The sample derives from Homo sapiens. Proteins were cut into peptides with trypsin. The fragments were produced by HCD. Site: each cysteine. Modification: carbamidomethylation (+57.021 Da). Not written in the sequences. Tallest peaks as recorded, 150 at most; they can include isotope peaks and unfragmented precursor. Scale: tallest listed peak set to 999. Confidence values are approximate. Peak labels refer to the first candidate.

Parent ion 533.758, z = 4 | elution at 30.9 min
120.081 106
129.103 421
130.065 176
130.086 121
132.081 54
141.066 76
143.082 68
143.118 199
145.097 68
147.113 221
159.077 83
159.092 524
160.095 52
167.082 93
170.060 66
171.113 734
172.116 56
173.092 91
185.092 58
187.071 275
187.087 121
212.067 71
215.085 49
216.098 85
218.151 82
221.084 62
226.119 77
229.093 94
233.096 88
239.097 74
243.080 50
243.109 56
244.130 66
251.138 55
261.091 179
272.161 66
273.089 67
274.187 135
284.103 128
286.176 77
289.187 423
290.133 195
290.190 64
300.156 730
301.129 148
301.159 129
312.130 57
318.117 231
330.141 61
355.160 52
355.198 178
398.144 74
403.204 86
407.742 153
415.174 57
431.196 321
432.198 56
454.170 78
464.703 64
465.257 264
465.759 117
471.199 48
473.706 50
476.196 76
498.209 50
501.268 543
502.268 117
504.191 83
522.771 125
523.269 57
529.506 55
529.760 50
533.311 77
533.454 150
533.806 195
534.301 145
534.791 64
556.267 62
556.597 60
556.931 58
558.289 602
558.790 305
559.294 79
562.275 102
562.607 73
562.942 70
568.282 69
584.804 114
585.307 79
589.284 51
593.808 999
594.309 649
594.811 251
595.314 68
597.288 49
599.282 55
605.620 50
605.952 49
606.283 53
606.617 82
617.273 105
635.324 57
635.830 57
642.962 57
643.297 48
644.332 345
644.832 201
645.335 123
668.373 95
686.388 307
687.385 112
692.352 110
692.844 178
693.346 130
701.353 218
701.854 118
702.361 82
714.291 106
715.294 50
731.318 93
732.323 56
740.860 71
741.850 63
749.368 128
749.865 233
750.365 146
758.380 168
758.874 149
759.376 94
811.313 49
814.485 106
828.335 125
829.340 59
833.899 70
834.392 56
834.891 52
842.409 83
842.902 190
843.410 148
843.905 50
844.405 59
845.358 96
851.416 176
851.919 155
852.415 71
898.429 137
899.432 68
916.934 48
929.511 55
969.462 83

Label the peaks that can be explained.
y1-H2O (129.103) | y1-NH3 (130.086) | int(AA) (143.082) | a2 (143.118) | int(TA-CO) (145.097) | y1 (147.113) | int(GE-CO) (159.077) | W immonium (159.092) | W immonium isotope (160.095) | b2 (171.113) | b2 isotope (172.116) | int(TA) (173.092) | int(GE) (187.071) | int(NT) (216.098) | int(QP) (226.119) | int(NN) (229.093) | int(EM-CO) (233.096) | int(EM-H2O) (243.080) | int(DK) (244.130) | int(EM) (261.091) | y7 3+ (272.161) | b3 (300.156) | int(WN) (301.129) | b3 isotope (301.159) | int(NNT-H2O) (312.130) | int(NNT) (330.141) | a4 (403.204) | y7 2+ (407.742) | int(WNN) (415.174) | b4 (431.196) | b4 isotope (432.198) | y8 2+ (465.257) | y8 2+ isotope (465.759) | int(GEMW) (504.191) | y9 2+ (522.771) | y9 2+ isotope (523.269) | p-NH3 4+ (529.506) | p-NH3 4+ isotope (529.760) | y10 2+ (558.289) | y10 2+ isotope (558.790) | y10 2+ 2nd isotope (559.294) | y11-H2O 2+ (584.804) | y11-H2O 2+ isotope (585.307) | a5 (589.284) | y11 2+ (593.808) | y11 2+ isotope (594.309) | y11 2+ 2nd isotope (594.811) | y11 2+ 3rd isotope (595.314) | b5 (617.273) | y12-H2O 2+ (635.324) | y12-H2O 2+ isotope (635.830) | y12 2+ (644.332) | y12 2+ isotope (644.832) | y12 2+ 2nd isotope (645.335) | y6-H2O (668.373) | y6 (686.388) | y13-H2O 2+ (692.352) | y13-NH3 2+ (692.844) | y13-NH3 2+ isotope (693.346) | y13 2+ (701.353) | y13 2+ isotope (701.854) | y13 2+ 2nd isotope (702.361) | b6-NH3 (714.291) | b6-NH3 isotope (715.294) | b6 (731.318) | b6 isotope (732.323) | y14-H2O 2+ (749.368) | y14-NH3 2+ (749.865) | y14-NH3 2+ isotope (750.365) | y14 2+ (758.380) | y7 (814.485) | b7-NH3 (828.335) | b7-NH3 isotope (829.340) | y15-H2O 2+ (842.409) | y15-NH3 2+ (842.902) | y15-NH3 2+ isotope (843.410) | y15-NH3 2+ 2nd isotope (843.905) | y15-NH3 2+ 3rd isotope (844.405) | b7 (845.358) | y15 2+ (851.416) | y15 2+ isotope (851.919) | y15 2+ 2nd isotope (852.415) | y16 2+ (916.934) | y8 (929.511)

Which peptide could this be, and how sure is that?
LGEMWNNTAADDKQPGEKK
Assignment confidence: high

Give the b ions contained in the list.
b2, b3, b4, b5, b6 and b7.

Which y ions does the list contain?
y1, y6, y7, y8, y9, y10, y11, y12, y13, y14, y15 and y16.

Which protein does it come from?
High mobility group protein B1-like 1 (HMGB1P1, B2RPK0), residues 129 to 147.

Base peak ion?
m/z 593.808 corresponds to y11 2+, i.e. the last 11 residues (AADDKQPGEKK), charge 2+.